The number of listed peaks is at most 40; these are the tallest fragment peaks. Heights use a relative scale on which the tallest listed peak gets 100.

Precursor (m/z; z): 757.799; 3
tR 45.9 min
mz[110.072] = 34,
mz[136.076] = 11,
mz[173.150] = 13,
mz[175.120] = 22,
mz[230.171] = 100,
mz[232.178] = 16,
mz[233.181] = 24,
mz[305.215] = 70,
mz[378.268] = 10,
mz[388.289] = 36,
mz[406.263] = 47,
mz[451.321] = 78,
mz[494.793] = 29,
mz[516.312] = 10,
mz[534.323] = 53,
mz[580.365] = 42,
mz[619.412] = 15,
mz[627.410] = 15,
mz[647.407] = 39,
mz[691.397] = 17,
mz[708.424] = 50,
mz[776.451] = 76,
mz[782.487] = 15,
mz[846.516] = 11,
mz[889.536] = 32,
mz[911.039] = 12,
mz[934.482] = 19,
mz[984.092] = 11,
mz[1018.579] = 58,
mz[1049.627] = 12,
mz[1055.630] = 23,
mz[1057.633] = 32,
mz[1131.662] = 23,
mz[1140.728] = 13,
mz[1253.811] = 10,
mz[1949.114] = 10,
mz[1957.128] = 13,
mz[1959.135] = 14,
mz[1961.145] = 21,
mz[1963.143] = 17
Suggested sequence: [TMTpro]-TQLELELK[TMTpro]QEK[TMTpro]
Confidence: 99%
Modified residues: a TMTpro tag on the N-terminus, a TMTpro tag on K8 and a TMTpro tag on K11; Bond coverage: 10 of 10; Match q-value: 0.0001; Measured neutral mass: 2270.375 Da; Order taken from the database: none
Peaks accounted for: 305.215 is tag ion, 378.268 is a1, 406.263 is b1, 451.321 is y1, 516.312 is b2-H2O, 534.323 is b2, 580.365 is y2, 619.412 is a3, 627.410 is y5++, 647.407 is b3, 691.397 is y3-NH3, 708.424 is y3, 776.451 is b4, 782.487 is b8++, 846.516 is b9++, 889.536 is b5, 911.039 is b10++, 1018.579 is b6, 1131.662 is b7, 1140.728 is y4, 1253.811 is y5

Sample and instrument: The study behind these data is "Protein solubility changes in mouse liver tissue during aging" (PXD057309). The analysed material came from Mus musculus. The sample: run type: fraction series; material: liver; fraction: 48. Cleaved with trypsin. Fragmentation was carried out by HCD, with Orbitrap Exploris 480 as the instrument.